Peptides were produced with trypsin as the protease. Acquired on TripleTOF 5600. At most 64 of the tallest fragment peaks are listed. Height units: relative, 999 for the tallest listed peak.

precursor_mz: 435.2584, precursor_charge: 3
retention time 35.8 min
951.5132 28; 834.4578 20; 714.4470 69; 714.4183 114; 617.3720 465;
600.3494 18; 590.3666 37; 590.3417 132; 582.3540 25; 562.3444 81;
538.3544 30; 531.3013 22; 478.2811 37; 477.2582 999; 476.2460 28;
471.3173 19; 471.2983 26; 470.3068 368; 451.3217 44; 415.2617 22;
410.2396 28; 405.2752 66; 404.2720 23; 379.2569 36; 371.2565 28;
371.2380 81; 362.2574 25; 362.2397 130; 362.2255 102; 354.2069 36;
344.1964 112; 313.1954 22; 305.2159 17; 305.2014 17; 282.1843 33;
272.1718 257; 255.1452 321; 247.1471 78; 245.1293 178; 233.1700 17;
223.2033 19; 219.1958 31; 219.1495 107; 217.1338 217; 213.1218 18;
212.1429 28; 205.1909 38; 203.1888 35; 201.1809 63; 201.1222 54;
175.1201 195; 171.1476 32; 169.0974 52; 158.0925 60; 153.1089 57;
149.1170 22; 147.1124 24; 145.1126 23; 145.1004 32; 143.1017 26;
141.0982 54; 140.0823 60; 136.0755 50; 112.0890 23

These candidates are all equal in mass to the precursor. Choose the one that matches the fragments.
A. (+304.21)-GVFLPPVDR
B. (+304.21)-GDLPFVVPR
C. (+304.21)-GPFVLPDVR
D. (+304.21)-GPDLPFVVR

B, that is, (+304.21)-GDLPFVVPR.

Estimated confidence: 99%
Annotation: y1 at 175.12, y2 at 272.17, y3 at 371.24, y4 at 470.31, y5 at 617.37, y6 at 714.42, b1 at 362.24, b2 at 477.26, b3 at 590.34, b5 at 834.46, y1-NH3 at 158.09, y2-NH3 at 255.15, y3-NH3 at 354.21, y5-NH3 at 600.35, a3 at 562.34, int. PF-CO at 217.13, int. PF at 245.13, int. PFV at 344.20